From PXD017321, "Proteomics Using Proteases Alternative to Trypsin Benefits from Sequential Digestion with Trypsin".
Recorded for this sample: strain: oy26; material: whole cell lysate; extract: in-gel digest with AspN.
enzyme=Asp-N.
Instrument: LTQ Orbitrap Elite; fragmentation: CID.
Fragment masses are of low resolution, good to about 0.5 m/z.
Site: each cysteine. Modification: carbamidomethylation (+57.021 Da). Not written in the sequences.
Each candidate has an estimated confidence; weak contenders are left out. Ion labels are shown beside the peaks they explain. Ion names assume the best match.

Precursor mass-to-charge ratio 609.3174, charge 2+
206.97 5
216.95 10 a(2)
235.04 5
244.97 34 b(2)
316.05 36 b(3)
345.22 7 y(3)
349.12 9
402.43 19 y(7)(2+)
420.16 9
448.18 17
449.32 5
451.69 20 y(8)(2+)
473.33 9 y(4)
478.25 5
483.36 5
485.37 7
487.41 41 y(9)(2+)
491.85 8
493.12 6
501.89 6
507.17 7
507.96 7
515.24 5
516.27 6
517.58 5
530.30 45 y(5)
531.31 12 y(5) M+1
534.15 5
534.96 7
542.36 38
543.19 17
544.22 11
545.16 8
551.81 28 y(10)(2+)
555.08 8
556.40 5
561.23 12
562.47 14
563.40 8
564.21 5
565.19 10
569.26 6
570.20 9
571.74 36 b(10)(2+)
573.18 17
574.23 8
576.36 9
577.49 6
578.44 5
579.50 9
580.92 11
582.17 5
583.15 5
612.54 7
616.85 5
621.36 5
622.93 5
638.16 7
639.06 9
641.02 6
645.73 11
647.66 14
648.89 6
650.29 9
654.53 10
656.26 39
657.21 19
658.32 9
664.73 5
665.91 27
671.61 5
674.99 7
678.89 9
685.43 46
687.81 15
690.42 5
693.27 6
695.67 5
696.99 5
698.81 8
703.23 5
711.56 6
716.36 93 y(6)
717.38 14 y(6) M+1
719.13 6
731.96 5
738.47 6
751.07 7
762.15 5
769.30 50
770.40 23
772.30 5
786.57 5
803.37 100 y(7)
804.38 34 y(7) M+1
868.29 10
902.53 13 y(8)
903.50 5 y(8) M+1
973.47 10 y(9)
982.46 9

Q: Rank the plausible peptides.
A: DEAVSWGKIRG, 0.99

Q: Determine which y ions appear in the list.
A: y3, y4, y5, y6, y7, y8, y9 and y10.

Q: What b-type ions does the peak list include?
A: b2, b3 and b10.

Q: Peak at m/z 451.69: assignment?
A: The peak at m/z 451.69 is the ion y(8)(2+), which here means the last 8 residues (VSWGKIRG), charge 2+.